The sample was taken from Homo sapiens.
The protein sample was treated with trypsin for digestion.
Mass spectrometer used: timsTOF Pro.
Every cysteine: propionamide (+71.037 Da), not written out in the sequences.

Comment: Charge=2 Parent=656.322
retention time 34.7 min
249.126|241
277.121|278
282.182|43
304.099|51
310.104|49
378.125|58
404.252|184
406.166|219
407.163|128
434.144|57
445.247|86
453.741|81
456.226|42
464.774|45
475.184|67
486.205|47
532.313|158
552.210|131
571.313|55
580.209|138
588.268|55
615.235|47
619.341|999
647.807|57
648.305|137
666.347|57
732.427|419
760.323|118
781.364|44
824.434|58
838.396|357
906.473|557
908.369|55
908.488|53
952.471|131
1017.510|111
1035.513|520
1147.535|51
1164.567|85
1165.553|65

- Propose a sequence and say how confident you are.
  FEECISQSAVK (confidence 0.99)

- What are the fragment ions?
  a2	249.126
b2	277.121
internal-EC	304.099
y4	404.252
b3	406.166
y8^2+	453.741
y5	532.313
a4	552.210
b4	580.209
y6	619.341
precursor-17^2+	647.807
y7	732.427
y8	906.473
b7	908.369
y9-18	1017.510
y9	1035.513
y10-17	1147.535
y10	1164.567

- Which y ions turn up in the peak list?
  y4, y5, y6, y7, y8, y9 and y10.

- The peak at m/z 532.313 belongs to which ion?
  m/z 532.313, ion y5, the last 5 residues (QSAVK), charge 1+.

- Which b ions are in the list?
  b2, b3, b4 and b7.